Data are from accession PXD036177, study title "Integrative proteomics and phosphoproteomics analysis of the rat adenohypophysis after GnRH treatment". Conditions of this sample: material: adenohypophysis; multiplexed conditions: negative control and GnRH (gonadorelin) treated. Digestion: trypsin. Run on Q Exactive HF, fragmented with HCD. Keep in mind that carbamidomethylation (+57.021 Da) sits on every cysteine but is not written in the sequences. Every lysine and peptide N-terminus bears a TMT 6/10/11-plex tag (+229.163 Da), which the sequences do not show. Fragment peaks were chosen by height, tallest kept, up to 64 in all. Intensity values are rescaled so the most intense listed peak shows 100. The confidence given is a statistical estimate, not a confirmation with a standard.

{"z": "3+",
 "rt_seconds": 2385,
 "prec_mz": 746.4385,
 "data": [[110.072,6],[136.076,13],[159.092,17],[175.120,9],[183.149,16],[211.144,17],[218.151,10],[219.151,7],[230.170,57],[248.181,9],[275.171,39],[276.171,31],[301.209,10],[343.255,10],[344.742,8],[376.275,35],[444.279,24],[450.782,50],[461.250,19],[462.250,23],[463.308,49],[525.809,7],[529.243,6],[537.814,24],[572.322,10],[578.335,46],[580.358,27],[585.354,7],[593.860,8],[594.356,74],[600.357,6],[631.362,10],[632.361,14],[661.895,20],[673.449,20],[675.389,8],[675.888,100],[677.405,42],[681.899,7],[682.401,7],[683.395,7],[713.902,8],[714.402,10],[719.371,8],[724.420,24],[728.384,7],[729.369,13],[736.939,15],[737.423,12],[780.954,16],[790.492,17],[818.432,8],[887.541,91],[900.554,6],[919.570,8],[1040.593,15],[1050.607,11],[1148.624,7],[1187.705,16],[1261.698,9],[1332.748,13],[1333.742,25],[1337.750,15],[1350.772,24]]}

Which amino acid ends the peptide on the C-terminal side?
K, lysine.

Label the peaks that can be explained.
376.28 [y1] | 463.31 [y2] | 578.34 [y3] | 677.41 [y4] | 790.49 [y5] | 887.54 [y6] | 444.28 [y6^2] | 1050.61 [y7] | 525.81 [y7^2] | 1337.75 [y10] | 344.74 [b2^2] | 900.55 [b4] | 450.78 [b4^2] | 537.81 [b6^2] | 1187.71 [b7] | 594.36 [b7^2] | 1350.77 [b8] | 675.89 [b8^2] | 724.42 [b9^2] | 780.95 [b10^2] | 585.35 [b7-H2O^2] | 1332.75 [b8-H2O] | 1333.74 [b8-NH3] | 183.15 [internal PL-CO] | 211.14 [internal PL] | 136.08 [Y immonium] | 230.17 [whole tag]

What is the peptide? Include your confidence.
TKPDSSLYPLVDSK, 0.99

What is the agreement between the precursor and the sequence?
Against the calculated m/z of 746.4381, the error is +0.6 ppm.

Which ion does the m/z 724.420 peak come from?
Peak m/z 724.420 -> b9^2: the first 9 residues (TKPDSSLYP), charge 2+.